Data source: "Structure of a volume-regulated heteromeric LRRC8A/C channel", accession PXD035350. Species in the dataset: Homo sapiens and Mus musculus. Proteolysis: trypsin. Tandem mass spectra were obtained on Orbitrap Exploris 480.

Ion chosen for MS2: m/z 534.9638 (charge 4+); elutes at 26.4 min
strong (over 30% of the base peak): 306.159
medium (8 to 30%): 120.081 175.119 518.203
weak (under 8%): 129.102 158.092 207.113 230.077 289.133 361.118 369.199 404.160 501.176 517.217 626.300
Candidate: FSDEEDGRDSDEEGAEGHR (low)
Precursor neutral mass: 2135.826 Da
Matched peaks:
| m/z | ion |
|---|---|
| 175.119 | y1+ |
| 369.199 | y3+ |
| 626.300 | y6+ |
| 158.092 | y1-NH3+ |
| 207.113 | a2+ |
| 120.081 | F immonium |